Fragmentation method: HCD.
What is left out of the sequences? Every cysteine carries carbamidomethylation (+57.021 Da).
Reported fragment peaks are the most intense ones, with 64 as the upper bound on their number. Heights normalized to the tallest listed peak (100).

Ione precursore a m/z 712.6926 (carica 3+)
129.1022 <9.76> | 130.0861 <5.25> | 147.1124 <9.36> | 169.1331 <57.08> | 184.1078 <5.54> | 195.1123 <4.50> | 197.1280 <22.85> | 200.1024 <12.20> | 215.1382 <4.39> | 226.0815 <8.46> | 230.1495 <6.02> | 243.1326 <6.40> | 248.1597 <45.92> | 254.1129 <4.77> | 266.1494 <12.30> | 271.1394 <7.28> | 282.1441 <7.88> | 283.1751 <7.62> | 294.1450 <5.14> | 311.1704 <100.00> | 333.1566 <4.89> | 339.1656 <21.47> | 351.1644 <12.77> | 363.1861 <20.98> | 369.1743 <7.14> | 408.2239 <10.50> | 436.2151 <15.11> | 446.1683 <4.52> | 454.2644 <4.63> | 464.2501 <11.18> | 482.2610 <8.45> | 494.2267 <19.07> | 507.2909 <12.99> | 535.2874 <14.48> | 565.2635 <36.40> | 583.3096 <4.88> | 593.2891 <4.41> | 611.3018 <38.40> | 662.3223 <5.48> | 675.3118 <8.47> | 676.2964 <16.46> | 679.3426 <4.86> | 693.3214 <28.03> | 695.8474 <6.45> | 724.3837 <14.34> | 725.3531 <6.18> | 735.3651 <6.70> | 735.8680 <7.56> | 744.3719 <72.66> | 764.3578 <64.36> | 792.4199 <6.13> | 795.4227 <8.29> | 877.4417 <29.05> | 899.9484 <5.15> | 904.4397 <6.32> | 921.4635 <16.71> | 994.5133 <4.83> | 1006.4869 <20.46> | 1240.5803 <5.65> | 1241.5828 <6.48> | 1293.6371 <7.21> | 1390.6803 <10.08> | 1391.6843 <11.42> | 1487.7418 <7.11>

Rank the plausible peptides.
#1 [-17.0265]-QNLPVNPPSSLEIAQAMDTK (confidence 99%)

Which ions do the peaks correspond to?
129.1022: y1-H2O, 130.0861: y1-NH3, 147.1124: y1, 169.1331: int(PV-CO), 195.1123: int(PP), 197.1280: int(PV), 200.1024: int(AQ), 215.1382: int(LE-CO), 226.0815: b2, 230.1495: y2-H2O, 243.1326: int(LE), 248.1597: y2, 271.1394: int(AQA), 282.1441: int(PPS), 311.1704: a3, 339.1656: b3, 363.1861: y3, 369.1743: int(PPSS), 408.2239: a4, 436.2151: b4, 446.1683: int(QAMD), 482.2610: int(PPSSL), 494.2267: y4, 507.2909: a5, 535.2874: b5, 565.2635: y5, 611.3018: int(PPSSLE), 675.3118: y6-H2O, 676.2964: y6-NH3, 693.3214: y6, 695.8474: y13^2, 735.3651: y14-H2O^2, 735.8680: y14-H2O^2 13C, 744.3719: y14^2, 764.3578: y7, 877.4417: y8, 1006.4869: y9, 1293.6371: y12, 1390.6803: y13, 1391.6843: y13 13C, 1487.7418: y14

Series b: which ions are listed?
b2, b3, b4 and b5.

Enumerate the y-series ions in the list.
y1, y2, y3, y4, y5, y6, y7, y8, y9, y12, y13 and y14.